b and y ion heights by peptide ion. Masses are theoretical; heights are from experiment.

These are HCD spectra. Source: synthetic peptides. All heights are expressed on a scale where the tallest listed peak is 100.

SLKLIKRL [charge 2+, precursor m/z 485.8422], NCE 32
132.102 7 y1
201.123 10 b2
288.203 6 y2
385.784 61 y6(2+)
416.298 23 y3
420.295 7 b7(2+)
442.302 15 b4
529.382 64 y4
555.386 4 b5
642.466 100 y5
770.561 55 y6

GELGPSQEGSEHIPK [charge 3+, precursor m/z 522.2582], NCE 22
187.071 27 b2
244.166 8 y2
300.155 10 b3
357.177 6 b4
512.757 1 y9(2+)
556.273 1 y10(2+)
604.799 45 y11(2+)
633.310 100 y12(2+)
689.852 90 y13(2+)
767.405 2 y7
896.447 2 y8

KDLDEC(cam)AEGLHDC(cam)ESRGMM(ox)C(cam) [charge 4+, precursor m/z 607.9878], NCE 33
179.048 100 y1
244.129 13 b2
301.145 3 b5(2+)
326.084 10 y2
357.213 13 b3
381.160 3 b6(2+)
472.240 28 b4
601.283 24 b5
634.782 4 b11(2+)
639.268 2 b16(3+)
649.723 13 y10(2+)
658.276 11 b17(3+)
692.296 4 b12(2+)
701.956 17 b18(3+)
706.265 2 y11(2+)
734.775 14 y12(2+)
750.968 17 b19(3+)
757.279 4 y6
761.313 13 b6
799.297 11 y13(2+)
832.351 8 b7
834.815 13 y14(2+)
836.833 3 b14(2+)
914.831 2 y15(2+)
1018.415 3 b9
1046.352 3 y8
1131.499 3 b10
1161.379 5 y9
1298.438 1 y10

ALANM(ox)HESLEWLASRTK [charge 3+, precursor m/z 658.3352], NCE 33
147.113 8 y1
185.128 28 b2
248.160 5 y2
256.166 4 b3
281.669 4 y5(2+)
338.211 8 y6(2+)
370.208 1 b4
404.262 2 y3
431.251 10 y7(2+)
435.692 3 b8(2+)
491.294 24 y4
495.772 2 y8(2+)
552.314 1 y9(2+)
556.756 4 b10(2+)
562.331 100 y5
649.795 5 b11(2+)
654.303 3 b6
660.351 2 y11(2+)
675.415 58 y6
728.881 11 y12(2+)
783.345 5 b7
802.398 4 y13(2+)
859.420 7 y14(2+)
861.494 36 y7
870.377 7 b8
894.939 23 y15(2+)
951.481 3 y16(2+)
983.461 6 b9
990.537 12 y8
1103.621 2 y9
1112.504 28 b10
1190.653 9 y10
1298.583 4 b11
1319.695 5 y11

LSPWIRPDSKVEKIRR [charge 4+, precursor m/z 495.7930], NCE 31
175.119 4 y1
201.123 9 b2
286.703 3 y4(2+)
339.217 3 y8(3+)
400.759 1 y6(2+)
461.944 2 y11(3+)
499.639 18 y12(3+)
508.322 5 y8(2+)
561.665 33 y13(3+)
594.016 100 y14(3+)
614.362 2 y10(2+)
623.027 23 y15(3+)

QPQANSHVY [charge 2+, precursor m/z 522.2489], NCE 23
182.081 26 y1
226.119 1 b2
281.150 14 y2
354.177 1 b3
382.178 5 b7(2+)
409.693 43 y7(2+)
418.208 11 y3
431.712 24 b8(2+)
458.220 8 y8(2+)
505.241 100 y4
619.283 70 y5
690.321 62 y6
763.348 4 b7
818.379 16 y7

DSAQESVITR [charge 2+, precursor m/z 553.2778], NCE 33
175.119 12 y1
203.066 24 b2
274.103 8 b3
276.167 23 y2
389.251 35 y3
402.162 8 b4
416.730 4 y7(2+)
452.248 2 y8(2+)
488.319 18 y4
531.205 5 b5
575.351 77 y5
704.394 100 y6
832.452 46 y7
903.489 17 y8

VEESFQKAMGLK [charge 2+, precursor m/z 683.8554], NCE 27
147.113 38 y1
229.118 78 b2
260.197 9 y2
317.218 21 y3
358.161 21 b3
445.193 13 b4
448.259 17 y4
461.763 5 y8(2+)
505.279 31 y9(2+)
519.296 26 y5
554.261 3 b10(2+)
569.800 100 y10(2+)
592.261 3 b5
634.321 81 y11(2+)
647.391 32 y6
720.320 5 b6
775.449 26 y7
848.415 5 b7
919.452 10 b8
922.518 32 y8
1009.550 52 y9
1050.492 9 b9
1107.514 12 b10
1138.593 69 y10
1220.598 13 b11
1267.635 11 y11

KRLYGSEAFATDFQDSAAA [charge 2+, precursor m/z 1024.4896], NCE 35
161.092 29 y2
285.203 11 b2
526.780 39 b9(2+)
561.351 16 b4
562.298 27 b10(2+)
612.822 15 b11(2+)
618.372 10 b5
670.336 100 b12(2+)
705.404 18 b6
743.870 28 b13(2+)
807.899 16 b14(2+)
834.447 67 b7
865.413 30 b15(2+)
905.484 77 b8
908.929 16 b16(2+)
944.447 10 b17(2+)
1052.552 74 b9
1123.589 58 b10
1224.637 16 b11
1339.664 91 b12
1486.733 10 b13

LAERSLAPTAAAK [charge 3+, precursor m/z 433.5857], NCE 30
145.097 1 y3(2+)
147.113 23 y1
185.128 12 b2
218.150 20 y2
279.156 3 b5(2+)
279.666 60 y6(2+)
289.187 16 y3
335.698 3 b6(2+)
360.224 20 y4
371.216 1 b7(2+)
461.272 25 y5
470.272 3 b4
493.293 5 y10(2+)
557.304 31 b5
557.814 37 y11(2+)
558.325 100 y6
593.333 86 y12(2+)
629.362 17 y7
670.388 34 b6
741.425 39 b7
742.446 16 y8
829.478 2 y9